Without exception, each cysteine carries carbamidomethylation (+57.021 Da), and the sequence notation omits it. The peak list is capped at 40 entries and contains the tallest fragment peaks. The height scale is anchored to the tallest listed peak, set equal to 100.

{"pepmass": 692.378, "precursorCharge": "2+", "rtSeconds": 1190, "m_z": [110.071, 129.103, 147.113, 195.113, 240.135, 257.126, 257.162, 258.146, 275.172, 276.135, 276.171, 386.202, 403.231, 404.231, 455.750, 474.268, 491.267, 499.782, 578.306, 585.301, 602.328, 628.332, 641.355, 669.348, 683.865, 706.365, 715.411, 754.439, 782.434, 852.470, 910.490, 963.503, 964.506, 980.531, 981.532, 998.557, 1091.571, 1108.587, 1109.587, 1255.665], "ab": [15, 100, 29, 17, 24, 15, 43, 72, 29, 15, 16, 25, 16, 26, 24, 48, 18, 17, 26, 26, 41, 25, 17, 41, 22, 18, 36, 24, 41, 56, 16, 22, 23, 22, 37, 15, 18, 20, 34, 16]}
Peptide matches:
#1 KFQQHIQAQQK, 0.99
Intensity explained: 88%
Bonds covered: 10 of 10
Protein: Serine/threonine-protein kinase TAO1 (TAOK1, Q7L7X3)
Residues: 535-545
Taxon: Homo sapiens
Precursor neutral mass: 1382.741 Da
Residues whose order the peaks leave open: none
What each peak is: immonium H = 110.071, y1-H2O = 129.103, y1 = 147.113, internal QQ = 257.126, y2-H2O = 257.162, y2-NH3 = 258.146, y2 = 275.172, internal FQ = 276.135, b2 = 276.171, y3-NH3 = 386.202, y3 = 403.231, b3 = 404.231, b7 2+ = 455.750, y4 = 474.268, b8 2+ = 491.267, y5-NH3 = 585.301, y5 = 602.328, y10 2+ = 628.332, a5 = 641.355, b5 = 669.348, p-NH3 2+ = 683.865, y6 = 715.411, a6 = 754.439, b6 = 782.434, y7 = 852.470, b7 = 910.490, b8-NH3 = 964.506, y8 = 980.531, b8 = 981.532, b9-H2O = 1091.571, y9 = 1108.587, b9 = 1109.587, y10 = 1255.665

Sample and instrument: The sample material stems from Homo sapiens. Conditions of this sample: clinical group: histologically normal; time: adult; material: frontal cortex; extract: basic reversed-phase peptide fractionation; method: basic reversed-phase fractionation, LTQ Orbitrap Elite; fraction: 01. Digestion: trypsin. The fragmentation method was HCD.